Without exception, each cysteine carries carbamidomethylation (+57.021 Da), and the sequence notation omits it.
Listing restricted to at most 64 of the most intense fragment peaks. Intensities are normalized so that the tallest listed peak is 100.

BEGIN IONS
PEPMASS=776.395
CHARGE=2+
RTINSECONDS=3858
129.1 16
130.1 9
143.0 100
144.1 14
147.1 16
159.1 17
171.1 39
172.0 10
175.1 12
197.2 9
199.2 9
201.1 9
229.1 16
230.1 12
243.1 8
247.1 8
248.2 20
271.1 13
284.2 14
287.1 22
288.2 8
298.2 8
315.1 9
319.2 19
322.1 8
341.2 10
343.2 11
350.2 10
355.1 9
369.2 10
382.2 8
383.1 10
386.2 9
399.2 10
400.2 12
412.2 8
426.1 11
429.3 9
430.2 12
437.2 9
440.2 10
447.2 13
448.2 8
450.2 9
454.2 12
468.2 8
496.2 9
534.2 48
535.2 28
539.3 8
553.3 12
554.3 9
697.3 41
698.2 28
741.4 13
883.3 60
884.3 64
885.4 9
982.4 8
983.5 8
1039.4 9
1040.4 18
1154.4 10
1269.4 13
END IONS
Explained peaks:
* 147.1 = y1
* 248.2 = y2
* 319.2 = y3
* 447.2 = y4
* 534.2 = y5
* 697.3 = y6
* 883.3 = y7
* 982.4 = y8
* 1039.4 = y9
* 171.1 = b2
* 284.2 = b3
* 399.2 = b4
* 129.1 = y1-H2O
* 429.3 = y4-H2O
* 430.2 = y4-NH3
* 382.2 = b4-NH3
* 496.2 = b5-NH3
* 553.3 = b6-NH3
* 143.0 = a2
* 159.1 = imm W
Match: GILDNGVWYSQATK [99%]
Theoretical neutral mass: 1550.7729 Da | Share of listed intensity explained: 47% | Bonds covered: 12 of 13 | Protein's organism: Salmonella phage | Observed mass: 1550.775 Da

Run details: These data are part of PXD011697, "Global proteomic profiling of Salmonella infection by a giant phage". The sample originates from Salmonella phage SPN3US. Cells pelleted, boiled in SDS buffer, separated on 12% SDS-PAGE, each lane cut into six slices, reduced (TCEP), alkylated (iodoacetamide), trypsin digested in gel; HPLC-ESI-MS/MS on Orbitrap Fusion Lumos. The proteins underwent trypsin digestion. Recorded on Orbitrap Fusion Lumos. MS2 resolution: low (0.5 m/z tolerance).